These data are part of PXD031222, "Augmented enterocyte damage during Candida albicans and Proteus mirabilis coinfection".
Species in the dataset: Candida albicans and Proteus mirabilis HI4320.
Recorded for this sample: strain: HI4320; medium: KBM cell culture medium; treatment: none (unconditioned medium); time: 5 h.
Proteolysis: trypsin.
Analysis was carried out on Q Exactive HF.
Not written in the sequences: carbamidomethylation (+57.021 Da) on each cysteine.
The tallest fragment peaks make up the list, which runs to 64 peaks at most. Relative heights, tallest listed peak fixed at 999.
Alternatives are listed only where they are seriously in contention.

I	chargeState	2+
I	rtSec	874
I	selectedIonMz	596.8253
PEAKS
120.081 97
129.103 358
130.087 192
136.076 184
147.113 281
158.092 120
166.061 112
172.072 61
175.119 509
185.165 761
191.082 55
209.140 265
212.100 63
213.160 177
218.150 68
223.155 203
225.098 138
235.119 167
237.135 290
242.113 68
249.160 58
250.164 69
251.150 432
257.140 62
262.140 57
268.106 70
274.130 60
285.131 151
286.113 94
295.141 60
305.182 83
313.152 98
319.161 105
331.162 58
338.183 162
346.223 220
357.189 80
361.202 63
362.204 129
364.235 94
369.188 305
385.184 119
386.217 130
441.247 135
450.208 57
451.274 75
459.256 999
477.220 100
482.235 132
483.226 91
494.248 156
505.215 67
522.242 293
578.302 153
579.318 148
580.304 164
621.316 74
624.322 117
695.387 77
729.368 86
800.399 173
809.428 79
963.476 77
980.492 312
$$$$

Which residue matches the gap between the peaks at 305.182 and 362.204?
The two peaks differ by 57.022; this matches glycine (G), residue mass 57.021.

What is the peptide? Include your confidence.
IVGNNVHPGSAK (99%)

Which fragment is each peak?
{"147.113": "y1", "218.150": "y2", "305.182": "y3", "362.204": "y4", "459.256": "y5", "695.387": "y7", "809.428": "y8", "980.492": "y10", "213.160": "b2", "129.103": "y1-H2O", "130.087": "y1-NH3", "441.247": "y5-H2O", "578.302": "y6-H2O", "482.235": "y10-NH3(2+)", "580.304": "b6-NH3", "185.165": "a2", "242.113": "int. PGS", "286.113": "int. GNN", "313.152": "int. PGSA", "385.184": "int. VGNN"}

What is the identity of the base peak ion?
m/z: 459.256 | Ion: y5 | Description: the last 5 residues (PGSAK), charge 1+